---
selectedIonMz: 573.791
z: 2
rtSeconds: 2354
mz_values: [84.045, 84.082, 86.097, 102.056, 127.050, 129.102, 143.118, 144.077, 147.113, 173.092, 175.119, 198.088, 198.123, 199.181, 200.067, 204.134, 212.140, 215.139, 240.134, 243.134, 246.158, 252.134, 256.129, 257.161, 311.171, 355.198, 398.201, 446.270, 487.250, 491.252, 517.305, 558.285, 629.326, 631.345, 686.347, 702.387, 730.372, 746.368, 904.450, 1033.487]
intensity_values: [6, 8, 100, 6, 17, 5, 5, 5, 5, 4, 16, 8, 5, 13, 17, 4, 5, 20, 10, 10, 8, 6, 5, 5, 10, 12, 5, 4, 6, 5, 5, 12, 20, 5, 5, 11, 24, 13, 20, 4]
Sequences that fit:
1. IESDANATGLR: 99%
Modifications: none
Formula: C46H79N15O19
Theoretical neutral mass: 1145.5677 Da
Matched intensity: 46%
Cleavages seen: 7 of 10
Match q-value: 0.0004
Observed mass: 1145.567 Da
What each peak is: 84.045 -> immonium E-H2O | 86.097 -> immonium L/I | 102.056 -> immonium E | 173.092 -> internal AT | 175.119 -> y1 | 215.139 -> a2 | 243.134 -> b2 | 446.270 -> y4 | 517.305 -> y5 | 631.345 -> y6 | 702.387 -> y7 | 904.450 -> y9 | 1033.487 -> y10

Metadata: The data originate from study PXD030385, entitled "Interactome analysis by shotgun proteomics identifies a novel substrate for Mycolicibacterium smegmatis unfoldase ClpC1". The material is from Mycolicibacterium smegmatis MC2 155. The protease here was trypsin. Instrument used: Q Exactive.